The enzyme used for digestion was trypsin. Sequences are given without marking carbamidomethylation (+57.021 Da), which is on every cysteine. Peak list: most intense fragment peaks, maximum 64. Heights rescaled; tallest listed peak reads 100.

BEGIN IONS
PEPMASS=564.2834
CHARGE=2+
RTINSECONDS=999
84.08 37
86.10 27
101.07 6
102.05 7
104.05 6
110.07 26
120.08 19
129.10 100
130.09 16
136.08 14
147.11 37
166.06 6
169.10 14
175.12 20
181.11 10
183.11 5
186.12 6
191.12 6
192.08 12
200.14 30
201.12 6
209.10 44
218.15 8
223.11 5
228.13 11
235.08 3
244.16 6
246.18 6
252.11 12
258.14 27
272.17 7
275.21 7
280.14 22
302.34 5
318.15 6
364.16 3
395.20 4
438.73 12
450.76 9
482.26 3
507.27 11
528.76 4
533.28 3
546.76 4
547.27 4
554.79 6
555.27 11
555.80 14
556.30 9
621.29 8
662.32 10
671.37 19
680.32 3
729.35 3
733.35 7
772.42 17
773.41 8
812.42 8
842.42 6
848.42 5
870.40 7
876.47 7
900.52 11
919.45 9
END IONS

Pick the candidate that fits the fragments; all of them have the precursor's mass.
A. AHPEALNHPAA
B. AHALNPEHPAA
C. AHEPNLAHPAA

AHALNPEHPAA, candidate B.

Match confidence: confident, 99%
Ion assignments:
209.10	b2
86.10	immonium L/I
258.14	y3
110.07	immonium H
280.14	b3
507.27	b5
555.27	parent-H2O^2
181.11	a2
919.45	y9
621.29	y6
870.40	b8
102.05	immonium E
733.35	b7
842.42	a8
848.42	y8
395.20	y4
528.76	y10^2
364.16	PEH internal